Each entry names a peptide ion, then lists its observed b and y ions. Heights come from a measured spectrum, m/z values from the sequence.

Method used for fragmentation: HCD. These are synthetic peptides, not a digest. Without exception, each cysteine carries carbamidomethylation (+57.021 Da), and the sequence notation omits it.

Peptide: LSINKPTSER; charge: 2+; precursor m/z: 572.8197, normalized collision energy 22
175.119,16 <y1>
201.123,11 <b2>
359.198,6 <y6(2+)>
416.220,17 <y7(2+)>
428.250,16 <b4>
472.762,54 <y8(2+)>
516.278,33 <y9(2+)>
556.345,13 <b5>
589.294,100 <y5>
717.389,17 <y6>
831.432,29 <y7>
944.516,8 <y8>
970.520,6 <b9>

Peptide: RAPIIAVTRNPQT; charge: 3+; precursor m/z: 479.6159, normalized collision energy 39
120.066,12 <y1>
163.103,1 <b3(2+)>
228.146,19 <b2>
248.124,1 <y2>
276.187,1 <b5(2+)>
308.164,1 <y5(2+)>
311.705,1 <b6(2+)>
325.198,4 <b3>
345.177,7 <y3>
411.763,1 <b8(2+)>
438.282,100 <b4>
459.220,1 <y4>
489.814,13 <b9(2+)>
546.835,17 <b10(2+)>
551.366,42 <b5>
615.321,6 <y5>
622.404,30 <b6>
659.391,3 <b12(2+)>
716.369,20 <y6>
721.472,2 <b7>
815.437,11 <y7>
822.520,1 <b8>
886.474,11 <y8>
999.558,1 <y9>

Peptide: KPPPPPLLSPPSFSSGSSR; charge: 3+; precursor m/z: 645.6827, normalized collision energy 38
175.119,30 <y1>
226.155,13 <b2>
259.160,15 <b5(2+)>
307.687,7 <b6(2+)>
323.208,6 <b3>
406.204,5 <y4>
420.261,14 <b4>
420.771,3 <b8(2+)>
456.215,20 <y9(2+)>
493.237,15 <y5>
504.741,62 <y10(2+)>
517.313,4 <b5>
580.269,28 <y6>
727.337,17 <y7>
727.450,23 <b7>
814.369,46 <y8>
840.534,7 <b8>
855.446,5 <y17(2+)>
911.422,100 <y9>
927.566,17 <b9>
1008.474,34 <y10>
1095.506,14 <y11>

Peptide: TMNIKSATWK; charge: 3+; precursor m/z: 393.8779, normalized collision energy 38
147.113,100 <y1>
233.095,19 <b2>
333.192,60 <y2>
347.138,11 <b3>
360.706,5 <y6(2+)>
434.240,35 <y3>
505.277,19 <y4>
592.309,64 <y5>
720.404,49 <y6>
833.488,6 <y7>

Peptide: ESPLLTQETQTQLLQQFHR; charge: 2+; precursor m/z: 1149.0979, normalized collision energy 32
175.119,40 <y1>
312.178,35 <y2>
314.135,9 <b3>
427.219,43 <b4>
459.246,43 <y3>
540.303,30 <b5>
587.305,51 <y4>
641.350,7 <b6>
715.363,77 <y5>
769.409,6 <b7>
828.448,60 <y6>
828.926,7 <y13(2+)>
879.450,17 <y14(2+)>
898.452,5 <b8>
935.992,22 <y15(2+)>
941.532,53 <y7>
1041.061,75 <y17(2+)>
1069.590,52 <y8>
1084.577,8 <y18(2+)>
1170.638,76 <y9>
1298.696,59 <y10>
1399.744,100 <y11>
1528.787,79 <y12>
1656.845,69 <y13>
1757.893,95 <y14>
1870.977,22 <y15>

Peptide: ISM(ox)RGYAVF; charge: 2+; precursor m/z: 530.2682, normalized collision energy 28
166.086,83 <y1>
201.123,4 <b2>
265.155,25 <y2>
336.192,1 <y3>
362.676,2 <b6(2+)>
398.195,14 <b7(2+)>
447.729,3 <b8(2+)>
473.726,1 <y8(2+)>
504.260,3 <b4>
561.281,2 <b5>
712.378,1 <y6>
724.345,14 <b6>
795.382,100 <b7>
859.413,4 <y7>
894.450,58 <b8>
946.445,13 <y8>